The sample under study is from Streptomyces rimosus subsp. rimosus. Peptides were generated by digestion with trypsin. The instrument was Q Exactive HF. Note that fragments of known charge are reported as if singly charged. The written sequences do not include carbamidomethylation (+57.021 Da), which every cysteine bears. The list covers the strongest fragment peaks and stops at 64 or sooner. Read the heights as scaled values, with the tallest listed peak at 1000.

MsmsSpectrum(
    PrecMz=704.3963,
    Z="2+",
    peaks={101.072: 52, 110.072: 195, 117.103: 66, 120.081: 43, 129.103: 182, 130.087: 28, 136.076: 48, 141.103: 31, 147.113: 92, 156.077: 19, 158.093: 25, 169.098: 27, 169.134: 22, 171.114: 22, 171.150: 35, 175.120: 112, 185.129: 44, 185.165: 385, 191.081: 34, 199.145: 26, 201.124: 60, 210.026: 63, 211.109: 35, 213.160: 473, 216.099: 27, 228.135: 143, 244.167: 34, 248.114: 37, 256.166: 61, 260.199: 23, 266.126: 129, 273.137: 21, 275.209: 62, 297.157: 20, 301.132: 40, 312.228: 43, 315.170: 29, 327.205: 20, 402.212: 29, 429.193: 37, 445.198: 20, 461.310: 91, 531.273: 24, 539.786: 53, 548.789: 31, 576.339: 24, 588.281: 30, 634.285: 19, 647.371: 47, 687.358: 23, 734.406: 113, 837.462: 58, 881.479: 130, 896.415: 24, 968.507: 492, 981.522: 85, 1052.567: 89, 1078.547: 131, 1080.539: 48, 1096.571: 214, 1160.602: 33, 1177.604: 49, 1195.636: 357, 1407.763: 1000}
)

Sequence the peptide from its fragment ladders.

Precursor at m/z 704.3963 and 2+, hence neutral mass 1406.778 Da.

Series: y; read from: C-terminus; start: water plus a proton (19.018):
y1 147.113: +128.095 = K
y2 275.209: +128.096 = K
y4 461.310: +186.101 = possibly S + V (order not shown)
y5 576.339: +115.029 = D
y6 647.371: +71.032 = A
y7 734.406: +87.035 = S
y8 881.479: +147.073 = F
y9 968.507: +87.028 = S
y10 1096.571: +128.064 = Q
y11 1195.636: +99.065 = V
From the last y ion to the whole peptide (MH+): 212.15 = possibly L/I + V (order not shown)

b series, N-terminal end first, starting from the mass of a proton (1.007):
b2 213.160: +212.153 = possibly L/I + V (order not shown)
b3 312.228: +99.068 = V

That gives [212.153 Da]VQSFSAD[186.101 Da]KK; these steps do not settle the rest.

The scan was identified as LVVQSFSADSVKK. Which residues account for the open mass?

- LV: calculated 212.152, observed 212.153
- SV: calculated 186.100, observed 186.101
Calculated mass 1406.777 Da; observed 1406.778 Da.

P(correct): 0.99
Fragment ions: 147.113 is y1; 275.209 is y2; 461.310 is y4; 576.339 is y5; 647.371 is y6; 734.406 is y7; 881.479 is y8; 968.507 is y9; 1096.571 is y10; 548.789 is y10^2; 1195.636 is y11; 213.160 is b2; 312.228 is b3; 129.103 is y1-18; 130.087 is y1-17; 1078.547 is y10-18; 539.786 is y10-18^2; 185.165 is a2; 171.150 is int. VV-28; 199.145 is int. VV; 216.099 is int. QS; 228.135 is int. VQ; 297.157 is int. VQS-18; 315.170 is int. VQS; 327.205 is int. VVQ; 101.072 is immonium Q; 120.081 is immonium F